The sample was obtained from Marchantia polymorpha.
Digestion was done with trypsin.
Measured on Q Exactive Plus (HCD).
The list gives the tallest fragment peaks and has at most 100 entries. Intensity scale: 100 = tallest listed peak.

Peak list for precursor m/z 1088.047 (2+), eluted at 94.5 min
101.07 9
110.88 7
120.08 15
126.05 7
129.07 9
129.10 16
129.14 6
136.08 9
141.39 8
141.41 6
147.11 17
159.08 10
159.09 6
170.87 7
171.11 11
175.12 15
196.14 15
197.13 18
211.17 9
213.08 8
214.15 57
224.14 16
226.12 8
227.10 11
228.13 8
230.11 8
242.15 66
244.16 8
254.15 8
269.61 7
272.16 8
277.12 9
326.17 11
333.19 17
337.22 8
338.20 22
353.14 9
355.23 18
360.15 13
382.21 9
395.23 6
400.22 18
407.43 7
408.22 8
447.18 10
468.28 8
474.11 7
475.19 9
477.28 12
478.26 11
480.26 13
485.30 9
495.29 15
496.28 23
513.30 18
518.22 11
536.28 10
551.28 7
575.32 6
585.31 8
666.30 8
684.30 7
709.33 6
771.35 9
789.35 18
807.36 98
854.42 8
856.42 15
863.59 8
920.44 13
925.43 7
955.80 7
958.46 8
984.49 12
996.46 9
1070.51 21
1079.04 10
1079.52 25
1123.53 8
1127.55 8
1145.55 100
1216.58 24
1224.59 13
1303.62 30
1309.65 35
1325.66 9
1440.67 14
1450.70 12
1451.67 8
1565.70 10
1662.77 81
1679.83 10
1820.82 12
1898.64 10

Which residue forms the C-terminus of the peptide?
Lysine, K.

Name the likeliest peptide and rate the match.
QILGTPDFSAPQLPDDFWK, almost certain, 99%

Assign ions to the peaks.
1145.55 (y9+); 807.36 (y6+); 1662.77 (y14+); 242.15 (b2+); 214.15 (a2+); 1303.62 (y11+); 1079.52 (precursor-NH3++); 1216.58 (y10+); 496.28 (b5-NH3+); 338.20 (b3-NH3+); 789.35 (y6-H2O+); 355.23 (b3+); 513.30 (b5+); 147.11 (y1+); 333.19 (y2+); 129.10 (y1-H2O+); 224.14 (b2-H2O+); 495.29 (b5-H2O+); 120.08 (imm. F); 360.15 (internal-PDF); 920.44 (y7+); 480.26 (y3+); 1450.70 (y12+); 1820.82 (y16+); 518.22 (internal-PDFSA); 326.17 (internal-LPD); 171.11 (internal-LG); 159.08 (internal-GT); 1565.70 (y13+); 447.18 (internal-PDFS); 1079.04 (precursor-H2O++); 101.07 (a1+); 485.30 (a5+); 854.42 (b8-H2O+); 337.22 (b3-H2O+); 213.08 (internal-PD); 272.16 (internal-LGT); 254.15 (internal-LGT-H2O); 1127.55 (y9-H2O+); 226.12 (internal-PQ); 666.30 (internal-PQLPDD); 958.46 (y17-H2O++); 551.28 (internal-PQLPD); 395.23 (b4-NH3+); 159.09 (imm. W)

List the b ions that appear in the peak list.
b2, b3 and b5.

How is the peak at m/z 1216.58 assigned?
The ion observed at m/z 1216.58 is y10+. It represents the last 10 residues (APQLPDDFWK), charge 1+.

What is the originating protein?
Uncharacterized protein (Mp_4g05140, A0AAF6B6J3), residues 99 to 117.